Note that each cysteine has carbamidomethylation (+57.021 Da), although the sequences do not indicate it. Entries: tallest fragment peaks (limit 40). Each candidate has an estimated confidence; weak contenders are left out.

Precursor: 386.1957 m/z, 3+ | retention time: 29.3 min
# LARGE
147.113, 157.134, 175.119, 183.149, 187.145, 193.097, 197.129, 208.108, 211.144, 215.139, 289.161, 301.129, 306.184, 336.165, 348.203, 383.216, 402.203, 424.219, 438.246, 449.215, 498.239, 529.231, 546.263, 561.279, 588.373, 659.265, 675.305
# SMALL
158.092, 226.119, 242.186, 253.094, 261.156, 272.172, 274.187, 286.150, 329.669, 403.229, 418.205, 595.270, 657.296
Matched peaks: 158.092 [y1-NH3+]; 175.119 [y1+]; 286.150 [b2+]; 403.229 [y3+]; 529.231 [b5+]
Putative IDs:
- ERN(deam)AGPQIDR	tentative

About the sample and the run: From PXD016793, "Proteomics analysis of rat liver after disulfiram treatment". Organism of origin: Rattus norvegicus. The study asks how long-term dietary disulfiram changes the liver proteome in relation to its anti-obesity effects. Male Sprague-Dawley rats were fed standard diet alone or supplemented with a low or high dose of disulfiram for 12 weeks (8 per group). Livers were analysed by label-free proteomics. Sample details: strain: Sprague-Dawley; material: liver; treatment: none (standard diet alone); dose: 0 mg/kg body weight; medium: standard diet; time: 12 weeks. Proteins were cut into peptides with trypsin. Instrument: Q Exactive; fragmentation: HCD.